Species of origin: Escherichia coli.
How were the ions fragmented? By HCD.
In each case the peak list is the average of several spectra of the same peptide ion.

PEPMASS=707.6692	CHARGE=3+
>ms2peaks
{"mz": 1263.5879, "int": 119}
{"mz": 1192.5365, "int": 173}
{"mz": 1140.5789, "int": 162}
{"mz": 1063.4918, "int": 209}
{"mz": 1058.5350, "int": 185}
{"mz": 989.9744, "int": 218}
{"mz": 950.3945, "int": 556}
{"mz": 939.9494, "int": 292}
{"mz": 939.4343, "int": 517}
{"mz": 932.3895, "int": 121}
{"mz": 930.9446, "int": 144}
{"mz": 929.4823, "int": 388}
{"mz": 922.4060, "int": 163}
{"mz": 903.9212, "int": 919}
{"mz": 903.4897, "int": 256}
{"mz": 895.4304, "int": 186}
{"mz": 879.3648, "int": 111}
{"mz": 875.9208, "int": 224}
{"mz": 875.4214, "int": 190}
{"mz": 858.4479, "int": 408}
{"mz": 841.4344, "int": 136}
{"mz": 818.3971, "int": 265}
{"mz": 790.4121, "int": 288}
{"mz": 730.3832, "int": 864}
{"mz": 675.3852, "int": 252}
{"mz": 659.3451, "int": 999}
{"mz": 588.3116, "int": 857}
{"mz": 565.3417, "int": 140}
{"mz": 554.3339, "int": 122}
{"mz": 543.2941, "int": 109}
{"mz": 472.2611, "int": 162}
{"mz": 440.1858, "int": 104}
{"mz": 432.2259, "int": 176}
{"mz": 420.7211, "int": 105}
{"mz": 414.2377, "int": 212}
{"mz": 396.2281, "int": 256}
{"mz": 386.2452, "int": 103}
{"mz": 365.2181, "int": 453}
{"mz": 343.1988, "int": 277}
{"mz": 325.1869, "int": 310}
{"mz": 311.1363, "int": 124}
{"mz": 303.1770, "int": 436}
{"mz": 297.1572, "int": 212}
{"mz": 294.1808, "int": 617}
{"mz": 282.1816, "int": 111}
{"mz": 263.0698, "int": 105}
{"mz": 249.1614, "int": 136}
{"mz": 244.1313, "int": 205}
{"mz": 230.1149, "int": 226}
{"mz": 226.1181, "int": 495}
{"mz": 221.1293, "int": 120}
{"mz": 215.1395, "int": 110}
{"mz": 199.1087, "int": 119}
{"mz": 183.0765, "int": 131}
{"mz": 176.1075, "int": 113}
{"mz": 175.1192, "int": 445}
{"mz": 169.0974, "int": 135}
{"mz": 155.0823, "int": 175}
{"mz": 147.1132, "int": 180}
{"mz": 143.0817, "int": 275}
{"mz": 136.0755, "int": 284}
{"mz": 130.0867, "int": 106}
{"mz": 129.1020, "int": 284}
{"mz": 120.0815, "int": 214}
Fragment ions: y1 (175.1192) | y2 (303.1770) | y3 (432.2259) | y5 (588.3116) | y6 (659.3451) | y7 (730.3832) | y8 (858.4479) | y9 (929.4823) | y10 (1058.5350) | y16++ (818.3971) | y17++ (875.4214) | y18++ (903.9212) | y19++ (939.4343) | y20++ (989.9744) | b2 (143.0817) | b3 (244.1313) | b10 (879.3648) | b11 (950.3945) | b12 (1063.4918) | b13 (1192.5365) | b14 (1263.5879) | y8-NH3 (841.4344) | y8-H2O++ (420.7211) | y18-NH3++ (895.4304) | y19-NH3++ (930.9446) | b3-H2O (226.1181) | b4-H2O (297.1572) | b11-H2O (932.3895) | a11 (922.4060) | internal TAG (230.1149) | y17++ iso1 (875.9208) | y19++ iso1 (939.9494)
Proposed peptide: AATAGNGNEAAIEAQAAGVEQR and a sodium ion in place of a proton (+21.982 Da), position not fixed by the fragments
Estimated confidence: confident
Species: Escherichia coli